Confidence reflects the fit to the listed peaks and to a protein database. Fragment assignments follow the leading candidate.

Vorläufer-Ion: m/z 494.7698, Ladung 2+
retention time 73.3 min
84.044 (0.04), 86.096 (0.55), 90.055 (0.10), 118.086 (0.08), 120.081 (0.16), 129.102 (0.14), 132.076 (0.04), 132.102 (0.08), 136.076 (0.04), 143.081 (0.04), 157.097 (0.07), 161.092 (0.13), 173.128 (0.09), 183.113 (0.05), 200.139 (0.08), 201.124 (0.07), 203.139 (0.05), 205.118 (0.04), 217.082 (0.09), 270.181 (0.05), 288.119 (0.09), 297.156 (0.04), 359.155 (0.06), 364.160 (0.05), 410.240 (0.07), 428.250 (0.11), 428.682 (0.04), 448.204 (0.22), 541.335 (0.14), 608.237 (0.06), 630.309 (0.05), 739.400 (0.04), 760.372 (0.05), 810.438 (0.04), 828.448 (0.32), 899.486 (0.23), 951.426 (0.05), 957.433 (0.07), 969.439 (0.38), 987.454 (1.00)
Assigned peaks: immonium L/I (86.096); b9 (828.448); b10 (899.486); y5 (448.204); b6 (541.335); a2 (129.102); y2 (161.092); b5 (428.250); y1 (90.055); internal IS-28 (173.128); internal SE (217.082); internal SEA (288.119); b5-18 (410.240); internal IS (201.124); b2 (157.097); internal SEAA (359.155); b3 (270.181); internal IS-18 (183.113); b9-18 (810.438); y2-18 (143.081); immonium E-18 (84.044); b8-18 (739.400)
Leading candidate: GVISAISEAAA, probability 95%
Modifications: none
Formula: C42H73N11O16
Calculated mass: 987.5237 Da
Matched intensity: 54%
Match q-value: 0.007
Organism: Homo sapiens
Observed mass: 987.525 Da

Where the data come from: The sample was prepared from Homo sapiens. Sample preparation did not include digestion with a protease. MS/MS acquired on Orbitrap Fusion.